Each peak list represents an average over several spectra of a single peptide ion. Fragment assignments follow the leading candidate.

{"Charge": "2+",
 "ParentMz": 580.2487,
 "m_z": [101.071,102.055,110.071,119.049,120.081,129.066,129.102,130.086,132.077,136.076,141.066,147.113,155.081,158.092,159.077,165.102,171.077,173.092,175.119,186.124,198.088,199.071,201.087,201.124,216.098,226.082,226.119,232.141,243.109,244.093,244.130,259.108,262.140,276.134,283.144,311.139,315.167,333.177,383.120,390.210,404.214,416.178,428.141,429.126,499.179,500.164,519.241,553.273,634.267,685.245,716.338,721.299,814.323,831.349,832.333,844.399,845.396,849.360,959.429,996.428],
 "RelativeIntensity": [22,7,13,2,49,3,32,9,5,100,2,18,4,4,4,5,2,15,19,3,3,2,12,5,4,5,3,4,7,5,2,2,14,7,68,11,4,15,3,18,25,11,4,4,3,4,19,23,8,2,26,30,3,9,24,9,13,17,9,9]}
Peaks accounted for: 147.113 y(1) +K | 262.140 y(2) +D | 333.177 y(3) +A | 404.214 y(4) +A | 519.241 y(5) +N[Deamidated] | 634.267 y(6) +D | 721.299 y(7) +S | 849.360 y(8) +Q | 996.428 y(9) +F | 311.139 b(2) +YF | 129.102 y(1)-H2O | 130.086 y(1)-NH3 | 244.130 y(2)-H2O | 315.167 y(3)-H2O | 831.349 y(8)-H2O | 832.333 y(8)-NH3 | 416.178 y(8)-H2O(2+) | 283.144 a(2) | 198.088 int QS-H2O | 216.098 int QS | 276.134 int FQ | 101.071 immonium Q | 120.081 immonium F | 136.076 immonium Y
Peptide matches:
#1 YFQSDN[Deamidated]AADK (confident, 99%)
Modifications: deamidation on N6
Formula: C50H70N12O20
Explained intensity: 67%
Bonds covered: 9 of 9
Protein match: Inosine-5'-monophosphate dehydrogenase (guaB, P0ADG7)

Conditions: Taxonomy: Escherichia coli. MS2 fragmentation method: HCD.